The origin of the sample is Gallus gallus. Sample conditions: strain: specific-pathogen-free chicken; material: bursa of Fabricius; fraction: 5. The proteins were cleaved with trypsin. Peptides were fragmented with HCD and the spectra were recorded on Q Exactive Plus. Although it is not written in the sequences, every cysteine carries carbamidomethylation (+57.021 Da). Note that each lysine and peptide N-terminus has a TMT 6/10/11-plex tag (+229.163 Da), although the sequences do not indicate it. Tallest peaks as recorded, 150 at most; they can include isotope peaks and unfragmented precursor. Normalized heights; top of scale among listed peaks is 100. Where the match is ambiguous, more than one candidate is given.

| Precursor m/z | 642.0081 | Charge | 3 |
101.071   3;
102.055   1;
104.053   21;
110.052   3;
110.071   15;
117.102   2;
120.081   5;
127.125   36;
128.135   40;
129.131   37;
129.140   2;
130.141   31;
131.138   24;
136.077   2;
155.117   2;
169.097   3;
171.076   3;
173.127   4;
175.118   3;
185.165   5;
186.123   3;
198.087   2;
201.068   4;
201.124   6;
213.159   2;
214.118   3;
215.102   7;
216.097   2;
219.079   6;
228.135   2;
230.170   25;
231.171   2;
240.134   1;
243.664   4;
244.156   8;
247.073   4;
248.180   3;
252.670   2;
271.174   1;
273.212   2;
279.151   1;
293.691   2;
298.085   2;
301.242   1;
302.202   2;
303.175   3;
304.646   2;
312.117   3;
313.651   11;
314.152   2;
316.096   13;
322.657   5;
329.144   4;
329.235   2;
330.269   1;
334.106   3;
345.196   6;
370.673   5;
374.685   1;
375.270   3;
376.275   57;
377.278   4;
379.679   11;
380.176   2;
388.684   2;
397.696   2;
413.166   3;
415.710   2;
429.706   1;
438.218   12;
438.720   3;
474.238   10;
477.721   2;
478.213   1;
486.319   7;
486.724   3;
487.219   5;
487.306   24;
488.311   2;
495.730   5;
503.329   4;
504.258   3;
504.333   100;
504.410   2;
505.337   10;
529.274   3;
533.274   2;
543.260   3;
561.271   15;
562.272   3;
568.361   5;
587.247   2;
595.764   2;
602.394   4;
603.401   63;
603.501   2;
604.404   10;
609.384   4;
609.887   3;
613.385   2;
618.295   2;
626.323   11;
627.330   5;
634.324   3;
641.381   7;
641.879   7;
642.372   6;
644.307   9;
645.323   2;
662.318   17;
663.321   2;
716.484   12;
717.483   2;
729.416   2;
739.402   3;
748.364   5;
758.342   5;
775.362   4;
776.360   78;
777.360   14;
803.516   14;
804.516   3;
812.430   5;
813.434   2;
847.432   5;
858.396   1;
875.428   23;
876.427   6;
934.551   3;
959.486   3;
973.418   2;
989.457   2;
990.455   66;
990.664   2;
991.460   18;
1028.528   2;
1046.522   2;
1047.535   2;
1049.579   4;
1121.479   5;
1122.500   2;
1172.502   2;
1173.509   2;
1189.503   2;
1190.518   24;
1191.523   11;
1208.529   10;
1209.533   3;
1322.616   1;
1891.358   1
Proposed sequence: DESTNVDMSLVQK
Confidence: high, 99%
PTMs: only the fixed ones; Elemental formula: C75[13C]8H140N18[15N]2O29S; Mass error: -0.0 ppm; Share of listed intensity explained: 78%; Bond coverage: 12 of 12; Measured neutral mass: 1923.002 Da
Peak assignments:
| m/z | ion |
|---|---|
| 101.071 | imm. Q |
| 102.055 | imm. E |
| 104.053 | imm. M |
| 127.125 | reporter ion |
| 128.135 | reporter ion |
| 129.131 | reporter ion |
| 129.140 | reporter ion |
| 130.141 | reporter ion |
| 131.138 | reporter ion |
| 173.127 | internal-SL-CO |
| 185.165 | internal-LV-CO |
| 186.123 | internal-NV-CO |
| 198.087 | internal-TN-H2O |
| 201.068 | internal-MS-H2O |
| 201.124 | internal-SL |
| 213.159 | internal-LV |
| 214.118 | internal-NV |
| 215.102 | internal-VD |
| 216.097 | internal-TN |
| 219.079 | internal-MS |
| 228.135 | internal-VQ |
| 230.170 | cleaved tag |
| 231.171 | cleaved tag iso1 |
| 244.156 | y2-NH3++ |
| 247.073 | internal-DM |
| 252.670 | y2++ |
| 293.691 | y3-NH3++ |
| 302.202 | y3++ |
| 316.096 | internal-DMS-H2O |
| 329.144 | internal-NVD |
| 334.106 | internal-DMS |
| 345.196 | b1 |
| 376.275 | y1 |
| 377.278 | y1 iso1 |
| 474.238 | b2 |
| 486.319 | y2-H2O |
| 487.306 | y2-NH3 |
| 488.311 | y2-NH3 iso1 |
| 504.333 | y2 |
| 505.337 | y2 iso1 |
| 533.274 | a3 |
| 543.260 | b3-H2O |
| 561.271 | b3 |
| 562.272 | b3 iso1 |
| 603.401 | y3 |
| 604.404 | y3 iso1 |
| 634.324 | a4 |
| 644.307 | b4-H2O |
| 662.318 | b4 |
| 663.321 | b4 iso1 |
| 716.484 | y4 |
| 717.483 | y4 iso1 |
| 748.364 | a5 |
| 758.342 | b5-H2O |
| 776.360 | b5 |
| 777.360 | b5 iso1 |
| 803.516 | y5 |
| 804.516 | y5 iso1 |
| 847.432 | a6 |
| 858.396 | b6-NH3 |
| 875.428 | b6 |
| 876.427 | b6 iso1 |
| 934.551 | y6 |
| 990.455 | b7 |
| 991.460 | b7 iso1 |
| 1049.579 | y7 |
| 1190.518 | b9-H2O |
| 1191.523 | b9-H2O iso1 |
| 1208.529 | b9 |
| 1209.533 | b9 iso1 |